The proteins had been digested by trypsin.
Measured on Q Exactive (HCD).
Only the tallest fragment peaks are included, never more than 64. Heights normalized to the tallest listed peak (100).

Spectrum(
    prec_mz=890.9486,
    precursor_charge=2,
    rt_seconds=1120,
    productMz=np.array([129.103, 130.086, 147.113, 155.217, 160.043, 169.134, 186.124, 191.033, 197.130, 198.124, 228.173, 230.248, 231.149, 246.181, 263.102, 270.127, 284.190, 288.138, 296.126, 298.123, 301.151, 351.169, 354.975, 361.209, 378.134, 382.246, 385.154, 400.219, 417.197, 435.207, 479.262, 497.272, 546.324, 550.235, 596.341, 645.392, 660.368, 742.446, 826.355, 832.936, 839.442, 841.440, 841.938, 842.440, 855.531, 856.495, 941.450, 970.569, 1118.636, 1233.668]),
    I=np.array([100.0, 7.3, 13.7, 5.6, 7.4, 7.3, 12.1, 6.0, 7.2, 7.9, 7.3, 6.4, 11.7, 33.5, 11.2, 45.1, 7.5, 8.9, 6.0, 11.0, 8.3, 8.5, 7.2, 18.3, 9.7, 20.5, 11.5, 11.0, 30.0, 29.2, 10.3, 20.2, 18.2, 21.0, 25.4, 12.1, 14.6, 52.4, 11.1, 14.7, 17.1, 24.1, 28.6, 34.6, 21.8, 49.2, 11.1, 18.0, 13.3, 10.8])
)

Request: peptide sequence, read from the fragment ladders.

The precursor ion at m/z 890.9486 carries charge 2+, so its neutral mass is 1779.883 Da.

The y series is read from the C-terminus and starts from water plus a proton (19.018):
y1 147.113: +128.095 = K
y2 246.181: +99.068 = V
y3 361.209: +115.028 = D
y5 546.324: +185.115 = a mass that would fit G + K
y6 645.392: +99.068 = V
y7 742.446: +97.054 = P
y8 855.531: +113.085 = L/I
From the final y ion to the whole peptide (MH+): 925.36 = a stretch that the mass alone does not identify

The b ladder begins at 1.007 (a proton) and is read from the N-terminus:
b1 160.043: +159.036 = M with the terminal +27.99
b2 288.138: +128.095 = K
b3 435.207: +147.069 = F
b4 550.235: +115.028 = D

b 550.235 plus y 855.531 differs from the neutral mass plus two protons by 376.13 = a stretch that the mass alone does not identify

These steps get as far as [+27.9949]-MKFD[376.13 Da]LPV[185.115 Da]DVK, leaving the gaps open. Leu and Ile weigh the same, so both are written L.

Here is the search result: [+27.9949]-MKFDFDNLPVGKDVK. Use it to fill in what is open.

376.13: FDN, 376.138 by calculation
185.115: GK, 185.116 by calculation
Calculated mass 1779.887 Da; observed 1779.883 Da.

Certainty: fairly confident
Ion assignments:
147.113 → y1
246.181 → y2
361.209 → y3
546.324 → y5
645.392 → y6
742.446 → y7
855.531 → y8
160.043 → b1
288.138 → b2
435.207 → b3
550.235 → b4
129.103 → y1-H2O
130.086 → y1-NH3
228.173 → y2-H2O
270.127 → b2-H2O
417.197 → b3-H2O
301.151 → int GKD
382.246 → int PVGK
400.219 → int VGKD
497.272 → int PVGKD
596.341 → int PVGKDV